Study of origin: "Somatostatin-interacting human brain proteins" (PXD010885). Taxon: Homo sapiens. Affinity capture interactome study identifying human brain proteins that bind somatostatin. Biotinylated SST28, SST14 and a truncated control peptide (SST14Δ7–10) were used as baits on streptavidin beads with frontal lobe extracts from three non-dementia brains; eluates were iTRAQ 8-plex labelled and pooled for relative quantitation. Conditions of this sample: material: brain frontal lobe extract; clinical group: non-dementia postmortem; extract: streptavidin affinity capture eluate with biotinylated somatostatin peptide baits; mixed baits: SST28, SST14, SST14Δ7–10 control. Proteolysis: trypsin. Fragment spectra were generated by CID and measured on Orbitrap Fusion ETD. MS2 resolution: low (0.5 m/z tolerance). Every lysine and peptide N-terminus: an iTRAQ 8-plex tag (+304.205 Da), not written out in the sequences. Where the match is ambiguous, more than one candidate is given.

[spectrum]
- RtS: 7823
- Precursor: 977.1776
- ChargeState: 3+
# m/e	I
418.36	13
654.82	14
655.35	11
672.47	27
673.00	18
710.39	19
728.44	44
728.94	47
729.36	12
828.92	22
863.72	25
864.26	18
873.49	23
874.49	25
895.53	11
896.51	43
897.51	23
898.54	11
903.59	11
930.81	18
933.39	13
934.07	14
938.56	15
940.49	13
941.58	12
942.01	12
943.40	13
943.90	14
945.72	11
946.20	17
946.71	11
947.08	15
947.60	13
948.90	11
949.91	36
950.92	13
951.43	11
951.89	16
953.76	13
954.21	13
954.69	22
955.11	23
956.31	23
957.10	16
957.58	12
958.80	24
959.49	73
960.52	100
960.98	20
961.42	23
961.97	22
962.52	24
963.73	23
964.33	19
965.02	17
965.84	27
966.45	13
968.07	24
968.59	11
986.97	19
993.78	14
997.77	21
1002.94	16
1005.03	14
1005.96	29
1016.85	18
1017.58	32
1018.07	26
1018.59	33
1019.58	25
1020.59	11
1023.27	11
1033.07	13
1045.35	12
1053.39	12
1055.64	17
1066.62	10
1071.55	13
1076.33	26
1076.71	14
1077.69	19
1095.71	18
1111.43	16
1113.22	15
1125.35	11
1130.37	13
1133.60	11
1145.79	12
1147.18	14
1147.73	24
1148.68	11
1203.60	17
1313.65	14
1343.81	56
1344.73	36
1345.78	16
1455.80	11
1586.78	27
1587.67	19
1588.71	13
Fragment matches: 710.39 is y6; 1019.58 is y9 +PLV; 1076.71 is y10 +G; 1147.73 is y11 +A; 1343.81 is y13 +PV; 672.47 is y13 2+; 1017.58 is y19 2+; 418.36 is b1 +I; 896.51 is b5; 1455.80 is b10; 728.44 is b10 2+; 1586.78 is b11 +M; 897.51 is b5 isotope; 1020.59 is y9 isotope; 1148.68 is y11 isotope; 1344.73 is y13 isotope; 1587.67 is b11 isotope
Proposed sequence: IYAEDPSNNFMPVAGPLVHLSTPR
Assignment confidence: 0.90
Matched intensity: 22% | Protein match: Methylcrotonoyl-CoA carboxylase subunit alpha, mitochondrial (MCCC1, Q96RQ3) | Species: Homo sapiens | Order not shown by the fragments: Y2-D5, P6-F10, P12-V13, P16-V18, H19-R24